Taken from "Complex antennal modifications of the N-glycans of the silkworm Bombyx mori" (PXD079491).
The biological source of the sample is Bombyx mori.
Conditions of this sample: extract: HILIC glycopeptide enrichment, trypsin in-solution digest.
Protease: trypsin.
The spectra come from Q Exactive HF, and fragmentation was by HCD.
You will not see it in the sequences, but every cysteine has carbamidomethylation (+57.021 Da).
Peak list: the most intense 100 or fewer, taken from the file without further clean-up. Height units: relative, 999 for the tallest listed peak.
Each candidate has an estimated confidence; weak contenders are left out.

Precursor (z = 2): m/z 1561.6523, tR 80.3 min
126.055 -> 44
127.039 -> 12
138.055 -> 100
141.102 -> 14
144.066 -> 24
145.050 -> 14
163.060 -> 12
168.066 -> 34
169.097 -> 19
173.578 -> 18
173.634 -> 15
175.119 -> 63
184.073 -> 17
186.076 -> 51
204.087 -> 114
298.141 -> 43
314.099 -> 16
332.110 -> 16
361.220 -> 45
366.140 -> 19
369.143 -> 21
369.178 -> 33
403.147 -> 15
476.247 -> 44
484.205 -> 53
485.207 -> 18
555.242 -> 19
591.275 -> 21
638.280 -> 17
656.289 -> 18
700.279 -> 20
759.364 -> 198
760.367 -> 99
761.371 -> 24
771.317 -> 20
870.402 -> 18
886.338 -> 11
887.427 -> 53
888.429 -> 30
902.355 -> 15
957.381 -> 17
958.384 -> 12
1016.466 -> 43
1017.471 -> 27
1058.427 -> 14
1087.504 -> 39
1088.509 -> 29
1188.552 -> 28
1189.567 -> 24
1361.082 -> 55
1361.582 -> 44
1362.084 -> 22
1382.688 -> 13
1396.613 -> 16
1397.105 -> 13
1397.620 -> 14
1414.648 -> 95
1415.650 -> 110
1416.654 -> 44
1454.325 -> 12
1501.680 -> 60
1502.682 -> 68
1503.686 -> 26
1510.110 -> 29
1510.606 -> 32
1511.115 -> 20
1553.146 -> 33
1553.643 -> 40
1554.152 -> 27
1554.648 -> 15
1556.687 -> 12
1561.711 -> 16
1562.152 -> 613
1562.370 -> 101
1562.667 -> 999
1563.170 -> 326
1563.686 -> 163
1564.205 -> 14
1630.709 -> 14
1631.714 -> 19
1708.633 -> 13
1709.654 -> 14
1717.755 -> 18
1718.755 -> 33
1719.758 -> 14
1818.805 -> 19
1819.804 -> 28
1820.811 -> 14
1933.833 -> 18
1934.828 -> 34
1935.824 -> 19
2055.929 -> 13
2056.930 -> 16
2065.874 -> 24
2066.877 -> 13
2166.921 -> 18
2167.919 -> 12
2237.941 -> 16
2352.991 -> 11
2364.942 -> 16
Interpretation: DSEAPAEADATMDTSESPETAEQPADDSVR
Confidence in the match: high
Mods: none | Backbone bonds with an ion: 22 of 29 | Protein: Uncharacterized protein (101744752, A0A8R1WGY3) | Protein positions: 465-494
Interpreted peaks: 141.102 = internal AP-CO; 169.097 = internal AP; 175.119 = y(1); 298.141 = internal EAP; 314.099 = b(3)-H2O; 332.110 = b(3); 361.220 = y(3); 369.178 = internal EAPA; 403.147 = b(4); 476.247 = y(4); 484.205 = internal PAEAD; 485.207 = internal PAEAD isotope; 555.242 = internal PAEADA; 591.275 = y(5); 656.289 = internal PETAEQ; 700.279 = b(7); 759.364 = y(7); 760.367 = y(7) isotope; 761.371 = y(7) 2nd isotope; 771.317 = b(8); 870.402 = y(8)-NH3; 886.338 = b(9); 887.427 = y(8); 888.429 = y(8) isotope; 957.381 = b(10); 958.384 = b(10) isotope; 1016.466 = y(9); 1017.471 = y(9) isotope; 1058.427 = b(11); 1087.504 = y(10); 1088.509 = y(10) isotope; 1188.552 = y(11); 1414.648 = y(13); 1415.650 = y(13) isotope; 1416.654 = y(13) 2nd isotope; 1501.680 = y(14); 1502.682 = y(14) isotope; 1503.686 = y(14) 2nd isotope; 1553.146 = precursor-NH3²⁺; 1553.643 = precursor-NH3²⁺ isotope; 1554.152 = precursor-NH3²⁺ 2nd isotope; 1554.648 = precursor-NH3²⁺ 3rd isotope; 1630.709 = y(15); 1631.714 = y(15) isotope; 1717.755 = y(16); 1718.755 = y(16) isotope; 1719.758 = y(16) 2nd isotope; 1818.805 = y(17); 1819.804 = y(17) isotope; 1820.811 = y(17) 2nd isotope; 1933.833 = y(18); 1934.828 = y(18) isotope; 1935.824 = y(18) 2nd isotope